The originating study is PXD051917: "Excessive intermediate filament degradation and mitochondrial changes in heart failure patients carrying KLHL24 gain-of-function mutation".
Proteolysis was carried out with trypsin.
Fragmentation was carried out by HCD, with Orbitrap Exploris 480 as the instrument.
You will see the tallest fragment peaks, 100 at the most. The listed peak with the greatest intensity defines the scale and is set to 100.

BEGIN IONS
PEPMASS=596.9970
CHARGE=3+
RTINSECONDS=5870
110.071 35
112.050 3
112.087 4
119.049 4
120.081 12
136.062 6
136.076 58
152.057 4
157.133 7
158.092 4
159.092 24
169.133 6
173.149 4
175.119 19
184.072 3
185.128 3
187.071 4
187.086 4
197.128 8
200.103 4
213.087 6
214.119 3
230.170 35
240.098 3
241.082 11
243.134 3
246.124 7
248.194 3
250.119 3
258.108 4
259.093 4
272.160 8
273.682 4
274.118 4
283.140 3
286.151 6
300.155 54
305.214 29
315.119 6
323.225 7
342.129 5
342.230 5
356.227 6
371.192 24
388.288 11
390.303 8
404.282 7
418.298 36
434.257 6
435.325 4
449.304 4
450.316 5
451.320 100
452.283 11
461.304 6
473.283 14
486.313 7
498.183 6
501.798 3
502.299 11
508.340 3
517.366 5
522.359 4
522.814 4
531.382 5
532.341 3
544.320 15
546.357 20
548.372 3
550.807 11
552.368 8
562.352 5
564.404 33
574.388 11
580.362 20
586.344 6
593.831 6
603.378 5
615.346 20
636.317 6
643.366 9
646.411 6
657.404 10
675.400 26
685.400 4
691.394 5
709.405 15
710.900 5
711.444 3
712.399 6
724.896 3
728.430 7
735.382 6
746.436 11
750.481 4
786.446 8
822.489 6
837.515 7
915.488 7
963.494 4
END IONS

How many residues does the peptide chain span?
It contains 13 residues.

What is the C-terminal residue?
R (arginine).

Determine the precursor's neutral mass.
By the relation M = (m/z − 1.00728) × 3, M is 1787.969 Da.

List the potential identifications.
{"[+304.2071]-LQEAQEELAGLQR": "almost certain, 99%"}

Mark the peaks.
y1 = 175.119 | y4 = 473.283 | y5 = 544.320 | y6 = 657.404 | y7 = 786.446 | y8 = 915.488 | b1 = 418.298 | b2 = 546.357 | b3 = 675.400 | b4 = 746.436 | y1-NH3 = 158.092 | y2-NH3 = 286.151 | b4-H2O = 728.430 | a1 = 390.303 | immonium R-NH3 = 112.087 | intact tag = 305.214

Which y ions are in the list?
y1, y4, y5, y6, y7 and y8.

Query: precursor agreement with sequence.
The deviation from the calculated m/z of 596.9973 is -0.6 ppm.

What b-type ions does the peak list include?
b1, b2, b3 and b4.

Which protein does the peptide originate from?
CAP-Gly domain-containing linker protein 2 (CLIP2, Q9UDT6), residues 689 to 701.